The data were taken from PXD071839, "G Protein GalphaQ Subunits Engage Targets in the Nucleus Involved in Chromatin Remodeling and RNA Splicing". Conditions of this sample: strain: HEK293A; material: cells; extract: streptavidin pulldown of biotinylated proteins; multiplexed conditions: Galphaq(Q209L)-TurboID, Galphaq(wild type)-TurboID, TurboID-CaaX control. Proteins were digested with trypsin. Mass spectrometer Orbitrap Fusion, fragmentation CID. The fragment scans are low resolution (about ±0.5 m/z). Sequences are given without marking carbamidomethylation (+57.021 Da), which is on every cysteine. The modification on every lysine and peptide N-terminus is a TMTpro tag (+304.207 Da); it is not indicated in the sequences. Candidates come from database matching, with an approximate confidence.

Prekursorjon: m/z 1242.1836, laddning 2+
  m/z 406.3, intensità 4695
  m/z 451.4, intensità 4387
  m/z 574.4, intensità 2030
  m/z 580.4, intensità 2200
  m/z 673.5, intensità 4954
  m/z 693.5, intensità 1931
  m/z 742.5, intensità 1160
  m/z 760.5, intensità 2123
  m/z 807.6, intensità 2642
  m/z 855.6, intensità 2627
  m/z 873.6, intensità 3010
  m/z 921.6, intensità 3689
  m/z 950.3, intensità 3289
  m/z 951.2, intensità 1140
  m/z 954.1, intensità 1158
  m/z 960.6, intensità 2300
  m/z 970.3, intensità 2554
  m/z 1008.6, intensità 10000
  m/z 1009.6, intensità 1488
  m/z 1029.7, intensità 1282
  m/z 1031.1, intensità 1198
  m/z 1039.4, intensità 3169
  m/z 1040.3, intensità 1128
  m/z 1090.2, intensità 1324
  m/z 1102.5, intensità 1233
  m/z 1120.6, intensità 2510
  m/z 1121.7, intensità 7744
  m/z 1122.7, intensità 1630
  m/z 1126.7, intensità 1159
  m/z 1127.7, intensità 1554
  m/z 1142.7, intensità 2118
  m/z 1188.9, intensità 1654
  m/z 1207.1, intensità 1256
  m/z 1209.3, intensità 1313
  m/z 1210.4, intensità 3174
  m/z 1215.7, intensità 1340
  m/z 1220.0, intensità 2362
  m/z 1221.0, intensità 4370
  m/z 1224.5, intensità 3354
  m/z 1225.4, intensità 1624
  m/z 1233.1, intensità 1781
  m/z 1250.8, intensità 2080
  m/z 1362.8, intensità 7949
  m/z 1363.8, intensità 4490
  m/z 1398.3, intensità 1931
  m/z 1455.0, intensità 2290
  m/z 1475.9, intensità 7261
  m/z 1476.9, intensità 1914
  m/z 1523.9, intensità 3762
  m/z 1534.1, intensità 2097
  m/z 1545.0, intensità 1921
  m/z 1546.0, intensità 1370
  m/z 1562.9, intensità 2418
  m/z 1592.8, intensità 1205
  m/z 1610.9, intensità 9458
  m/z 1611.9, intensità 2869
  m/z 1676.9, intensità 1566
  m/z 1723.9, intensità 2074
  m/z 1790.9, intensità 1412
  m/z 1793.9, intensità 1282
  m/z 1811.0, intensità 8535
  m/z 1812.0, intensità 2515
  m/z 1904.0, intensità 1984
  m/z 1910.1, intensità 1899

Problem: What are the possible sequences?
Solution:
#1 TPAVSISCLELSNNLEK | 99%

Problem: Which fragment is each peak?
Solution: 406.3 is b1 | 451.4 is y1 | 574.4 is b3 | 580.4 is y2 | 673.5 is b4 | 693.5 is y3 | 742.5 is b5-H2O | 760.5 is b5 | 807.6 is y4 | 855.6 is b6-H2O | 873.6 is b6 | 921.6 is y5 | 960.6 is b7 | 1008.6 is y6 | 1009.6 is y6 isotope | 1039.4 is y16(2+) | 1120.6 is b8 | 1121.7 is y7 | 1122.7 is y7 isotope | 1215.7 is b9-H2O | 1233.1 is prec-H2O(2+) | 1250.8 is y8 | 1362.8 is b10 | 1363.8 is y9 | 1475.9 is b11 | 1476.9 is b11 isotope | 1523.9 is y10 | 1545.0 is b12-H2O | 1546.0 is b12-H2O isotope | 1562.9 is b12 | 1592.8 is y11-H2O | 1610.9 is y11 | 1611.9 is y11 isotope | 1676.9 is b13 | 1723.9 is y12 | 1790.9 is b14 | 1793.9 is y13-NH3 | 1811.0 is y13 | 1812.0 is y13 isotope | 1904.0 is b15 | 1910.1 is y14

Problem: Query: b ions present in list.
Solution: b1, b3, b4, b5, b6, b7, b8, b10, b11, b12, b13, b14 and b15.